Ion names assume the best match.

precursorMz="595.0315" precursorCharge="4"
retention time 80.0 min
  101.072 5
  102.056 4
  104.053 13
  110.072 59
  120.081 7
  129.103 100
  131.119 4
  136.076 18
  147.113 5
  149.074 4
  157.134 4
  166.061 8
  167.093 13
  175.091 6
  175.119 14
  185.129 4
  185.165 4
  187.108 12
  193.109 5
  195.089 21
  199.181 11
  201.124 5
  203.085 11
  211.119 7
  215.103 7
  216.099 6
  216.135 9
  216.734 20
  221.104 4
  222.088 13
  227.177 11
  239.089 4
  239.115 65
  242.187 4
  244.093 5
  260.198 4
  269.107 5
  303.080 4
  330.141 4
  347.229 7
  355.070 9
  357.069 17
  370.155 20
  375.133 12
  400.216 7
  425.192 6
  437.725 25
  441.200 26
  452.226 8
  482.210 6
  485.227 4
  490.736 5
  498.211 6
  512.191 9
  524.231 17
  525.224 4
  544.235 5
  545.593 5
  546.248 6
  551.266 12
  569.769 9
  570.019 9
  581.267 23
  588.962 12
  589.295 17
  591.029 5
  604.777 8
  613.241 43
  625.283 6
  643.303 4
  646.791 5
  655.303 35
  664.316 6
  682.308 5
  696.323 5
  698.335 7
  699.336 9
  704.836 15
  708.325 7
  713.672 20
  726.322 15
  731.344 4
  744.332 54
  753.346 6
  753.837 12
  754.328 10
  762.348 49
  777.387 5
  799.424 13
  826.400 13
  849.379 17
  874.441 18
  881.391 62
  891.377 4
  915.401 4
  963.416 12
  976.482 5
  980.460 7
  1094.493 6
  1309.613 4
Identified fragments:
b2	239.115
y6	881.391
imm H	110.072
y5	744.332
y12²⁺	762.348
b5	613.241
y10²⁺	655.303
y6²⁺	441.200
y4	581.267
b3	370.155
y17³⁺	713.672
imm Y	136.076
y14³⁺ iso1	589.295
y11²⁺	704.836
b6	726.322
y1	175.119
y13²⁺	826.400
imm M	104.053
y12-NH3²⁺	753.837
internal-DV-CO	187.108
y14³⁺	588.962
y13³⁺	551.266
internal-MQD	375.133
internal-HMQD	512.191
b12²⁺	699.336
y18⁴⁺ iso1	570.019
y18⁴⁺	569.769
y9²⁺	604.777
y3	452.226
a2	211.119
y7	980.460
internal-DV	215.103
a6	698.335
internal-TN	216.099
y8	1094.493
b4	498.211
y12-H2O²⁺	753.346
internal-HM	269.107
internal-QD	244.093
y7²⁺	490.736
internal-VT	201.124
y10-NH3²⁺	646.791
y11-NH3²⁺	696.323
imm Q	101.072
b8²⁺	485.227
internal-LK	242.187
internal-TNN	330.141
imm E	102.056
b2-H2O	221.104
Match: THMQDLKDVTNNVHYENYR
Confidence: 99%
Mods: none
Calculated mass: 2376.0917 Da
Error: +2.2 ppm
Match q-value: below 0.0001
Order not fixed by the main ion series: N17-Y18

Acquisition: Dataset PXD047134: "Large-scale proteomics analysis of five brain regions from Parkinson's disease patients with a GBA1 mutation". Taxonomy: Homo sapiens. Recorded for this sample: material: brain tissue; clinical group: idiopathic Parkinson's disease. Proteins were cut into peptides with trypsin. Acquired on Q Exactive HF with HCD.